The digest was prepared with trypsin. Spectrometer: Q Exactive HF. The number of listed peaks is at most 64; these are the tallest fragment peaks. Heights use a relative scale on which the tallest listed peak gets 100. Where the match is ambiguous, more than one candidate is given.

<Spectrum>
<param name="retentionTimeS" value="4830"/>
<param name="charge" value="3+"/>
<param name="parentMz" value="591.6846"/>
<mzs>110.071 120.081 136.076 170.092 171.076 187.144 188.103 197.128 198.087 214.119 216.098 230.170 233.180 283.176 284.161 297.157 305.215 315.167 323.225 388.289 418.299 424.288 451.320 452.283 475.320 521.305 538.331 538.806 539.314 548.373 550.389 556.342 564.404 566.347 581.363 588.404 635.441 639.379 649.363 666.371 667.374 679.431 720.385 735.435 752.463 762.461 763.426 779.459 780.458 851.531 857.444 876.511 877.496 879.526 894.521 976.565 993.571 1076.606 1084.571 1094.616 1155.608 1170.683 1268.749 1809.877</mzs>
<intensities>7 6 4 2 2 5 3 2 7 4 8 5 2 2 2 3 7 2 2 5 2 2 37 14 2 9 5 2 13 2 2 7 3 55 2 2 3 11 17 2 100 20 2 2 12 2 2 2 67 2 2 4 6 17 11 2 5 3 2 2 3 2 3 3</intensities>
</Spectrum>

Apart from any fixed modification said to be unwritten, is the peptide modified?
Yes, the following: a TMTpro tag on the N-terminus and a TMTpro tag on K10.

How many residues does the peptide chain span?
It has 10 residues.

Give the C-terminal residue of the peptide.
Lysine [K].

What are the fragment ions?
451.320 y1; 566.347 y2; 679.431 y3; 894.521 y5; 452.283 b1; 539.314 b2; 667.374 b3; 780.458 b4; 879.526 b5; 993.571 b6; 1094.616 b7; 876.511 y5-H2O; 877.496 y5-NH3; 976.565 y6-NH3; 521.305 b2-H2O; 649.363 b3-H2O; 763.426 b4-NH3; 1076.606 b7-H2O; 424.288 a1; 639.379 a3; 752.463 a4; 851.531 a5; 188.103 int. SQ-CO; 198.087 int. SQ-H2O; 214.119 int. VN; 216.098 int. SQ; 297.157 int. VNT-H2O; 315.167 int. VNT; 120.081 imm F; 305.215 tag ion

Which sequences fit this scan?
(tmtpro)-FSQIVNTLDK(tmtpro) (firm)